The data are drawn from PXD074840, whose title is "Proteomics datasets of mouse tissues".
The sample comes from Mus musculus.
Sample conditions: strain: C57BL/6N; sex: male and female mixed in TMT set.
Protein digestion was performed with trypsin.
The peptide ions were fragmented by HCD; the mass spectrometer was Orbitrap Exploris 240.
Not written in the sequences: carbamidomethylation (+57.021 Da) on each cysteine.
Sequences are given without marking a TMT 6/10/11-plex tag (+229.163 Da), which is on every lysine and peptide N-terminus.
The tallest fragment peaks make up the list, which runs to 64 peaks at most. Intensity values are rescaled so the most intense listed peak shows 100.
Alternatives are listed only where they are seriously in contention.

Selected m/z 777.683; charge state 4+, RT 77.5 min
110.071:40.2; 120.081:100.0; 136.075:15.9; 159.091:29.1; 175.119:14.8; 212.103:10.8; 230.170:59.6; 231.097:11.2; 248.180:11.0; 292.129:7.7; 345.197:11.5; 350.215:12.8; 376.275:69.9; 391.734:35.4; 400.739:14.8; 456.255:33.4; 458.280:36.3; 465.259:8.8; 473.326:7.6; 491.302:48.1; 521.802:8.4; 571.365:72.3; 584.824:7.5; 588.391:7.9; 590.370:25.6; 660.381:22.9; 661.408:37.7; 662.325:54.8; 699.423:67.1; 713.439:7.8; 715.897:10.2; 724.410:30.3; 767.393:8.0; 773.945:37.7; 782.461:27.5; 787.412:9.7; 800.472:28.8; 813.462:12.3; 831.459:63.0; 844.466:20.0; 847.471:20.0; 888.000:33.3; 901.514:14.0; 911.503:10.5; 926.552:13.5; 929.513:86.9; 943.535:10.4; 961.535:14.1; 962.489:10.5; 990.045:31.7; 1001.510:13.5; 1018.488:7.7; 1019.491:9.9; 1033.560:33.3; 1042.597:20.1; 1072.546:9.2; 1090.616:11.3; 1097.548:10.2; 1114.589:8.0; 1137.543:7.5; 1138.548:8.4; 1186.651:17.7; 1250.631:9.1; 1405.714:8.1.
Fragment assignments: 120.081 imm. F | 230.170 cleaved tag | 231.097 int TE | 292.129 int SGF | 345.197 b1 | 376.275 y1 | 458.280 b2 | 491.302 y2 | 571.365 b3 | 590.370 y3 | 660.381 y8++ | 661.408 y4 | 699.423 b4 | 715.897 y9-NH3++ | 724.410 y9++ | 773.945 y10++ | 782.461 b5-H2O | 800.472 b5 | 831.459 y11++ | 847.471 y6 | 888.000 y12++ | 901.514 a6 | 911.503 b6-H2O | 929.513 b6 | 961.535 y13++ | 962.489 y7 | 990.045 y14++ | 1033.560 y15++ | 1042.597 b7 | 1186.651 b9
Ranked matches:
#1 DLLQTELSGFLDVQKDADAVDK, confident
Mods: only the fixed ones | Molecular formula: C129[13C]12H230N29[15N]3O45 | Calculated monoisotopic mass: 3106.7006 Da | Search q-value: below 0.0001 | Observed mass: 3106.703 Da | Order taken from the database: A17-D18